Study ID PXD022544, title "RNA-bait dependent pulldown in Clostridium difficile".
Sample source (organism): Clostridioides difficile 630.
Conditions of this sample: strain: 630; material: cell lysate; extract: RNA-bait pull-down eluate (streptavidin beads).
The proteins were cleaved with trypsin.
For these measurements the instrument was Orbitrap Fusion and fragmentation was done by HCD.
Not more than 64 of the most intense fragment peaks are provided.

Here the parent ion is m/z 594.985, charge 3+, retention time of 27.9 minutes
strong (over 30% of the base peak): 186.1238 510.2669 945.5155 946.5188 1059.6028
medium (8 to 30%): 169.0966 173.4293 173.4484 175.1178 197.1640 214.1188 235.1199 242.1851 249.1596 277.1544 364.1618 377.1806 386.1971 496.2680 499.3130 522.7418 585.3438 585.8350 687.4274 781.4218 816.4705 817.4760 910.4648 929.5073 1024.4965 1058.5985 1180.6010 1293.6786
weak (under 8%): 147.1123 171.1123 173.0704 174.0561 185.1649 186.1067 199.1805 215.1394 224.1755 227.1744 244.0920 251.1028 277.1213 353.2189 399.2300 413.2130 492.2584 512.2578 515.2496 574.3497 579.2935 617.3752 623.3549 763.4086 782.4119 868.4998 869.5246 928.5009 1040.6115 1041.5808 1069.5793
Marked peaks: y1 +K at 147.1123 | y3 +HE at 413.2130 | y4 +P at 510.2669 | y5 +I at 623.3549 | y7 +GT at 781.4218 | y8 +E at 910.4648 | y9 +N at 1024.4965 | y11 +GV at 1180.6010 | y12 +I at 1293.6786 | b2 +NV at 214.1188 | b3 +Y at 377.1806 | y4-18 at 492.2584 | y7-18 at 763.4086 | b5-18 at 585.3438 | a2 at 186.1238 | internal PHE at 364.1618
First choice: NVYIIGVNEGTIPHEK
Confidence: 99%
PTMs: none
Formula: C80H127N21O25
Calculated monoisotopic mass: 1781.9312 Da
Matched intensity: 37%
Bonds covered: 11 of 15
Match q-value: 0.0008
Species: Clostridioides difficile
Neutral mass: 1781.933 Da
Residues whose order the peaks leave open: N1-V2, G6-V7, G10-T11, H14-E15